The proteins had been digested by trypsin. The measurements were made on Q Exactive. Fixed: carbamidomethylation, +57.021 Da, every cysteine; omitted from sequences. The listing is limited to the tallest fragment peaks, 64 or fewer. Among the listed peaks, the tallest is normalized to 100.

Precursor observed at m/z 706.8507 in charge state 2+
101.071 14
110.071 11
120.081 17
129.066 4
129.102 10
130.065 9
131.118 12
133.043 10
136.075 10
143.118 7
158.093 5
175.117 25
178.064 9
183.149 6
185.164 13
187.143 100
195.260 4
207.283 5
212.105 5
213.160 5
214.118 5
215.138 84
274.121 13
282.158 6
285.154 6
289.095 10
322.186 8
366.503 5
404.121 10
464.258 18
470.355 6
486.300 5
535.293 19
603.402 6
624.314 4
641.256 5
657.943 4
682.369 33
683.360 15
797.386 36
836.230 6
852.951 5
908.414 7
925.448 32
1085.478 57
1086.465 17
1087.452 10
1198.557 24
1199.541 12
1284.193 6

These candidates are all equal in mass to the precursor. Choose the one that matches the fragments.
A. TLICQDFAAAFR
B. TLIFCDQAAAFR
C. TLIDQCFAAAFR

The answer is A. b and y ions that find a matching peak: 10 for A, 7 for B and 8 for C.

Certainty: 0.99
Peak annotations: Q immonium = 101.071, F immonium = 120.081, C(cam) immonium = 133.043, y1-NH3 = 158.093, y1 = 175.117, a2 = 187.143, int. AAA = 214.118, b2 = 215.138, int. IC = 274.121, int. CQ = 289.095, y2 = 322.186, int. CQD = 404.121, y4 = 464.258, y5 = 535.293, y6 = 682.369, y7 = 797.386, y8-NH3 = 908.414, y8 = 925.448, y9 = 1085.478, y10 = 1198.557